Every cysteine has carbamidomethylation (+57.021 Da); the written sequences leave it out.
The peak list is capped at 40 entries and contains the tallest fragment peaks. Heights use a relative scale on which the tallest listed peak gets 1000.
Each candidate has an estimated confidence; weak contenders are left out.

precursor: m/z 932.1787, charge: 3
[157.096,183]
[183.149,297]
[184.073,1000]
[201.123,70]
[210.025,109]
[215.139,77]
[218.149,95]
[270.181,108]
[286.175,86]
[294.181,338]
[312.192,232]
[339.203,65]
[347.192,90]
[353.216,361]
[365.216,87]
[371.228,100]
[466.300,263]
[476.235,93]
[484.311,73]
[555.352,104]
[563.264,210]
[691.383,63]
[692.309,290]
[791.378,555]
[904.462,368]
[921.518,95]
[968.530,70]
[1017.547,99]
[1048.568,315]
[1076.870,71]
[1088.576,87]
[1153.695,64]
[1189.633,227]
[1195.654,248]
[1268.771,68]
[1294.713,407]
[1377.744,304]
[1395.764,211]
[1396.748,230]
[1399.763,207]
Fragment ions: 157.096 is b1, 201.123 is y2-17, 215.139 is int. LT, 218.149 is y2, 270.181 is b2, 286.175 is int. TLA, 294.181 is int. TPL-18, 312.192 is int. TPL, 347.192 is y3, 353.216 is b3-18, 371.228 is b3, 466.300 is b4-18, 476.235 is y4, 484.311 is b4, 555.352 is b5, 563.264 is y5, 691.383 is y13-18^2, 692.309 is y6, 791.378 is y7, 904.462 is y8, 1017.547 is y9, 1048.568 is b9, 1088.576 is y10, 1189.633 is y11, 1195.654 is b10, 1294.713 is b11, 1377.744 is b12-18, 1395.764 is b12, 1399.763 is y13
Candidates:
#1 (carb)-ILTLAVEHQFVTPLTALLVESEEAK - 0.85
Mods: carbamylation on the N-terminus | Matched intensity: 73% | Measured neutral mass: 2793.514 Da | Residues the ladder does not order: V6-Q9, P13-L14, A24-K25

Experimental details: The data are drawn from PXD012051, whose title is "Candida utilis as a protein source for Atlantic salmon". In terms of species, the sample is from Salmo salar. Experimental condition: material: blood plasma. The protease here was trypsin. Data acquired on Q Exactive.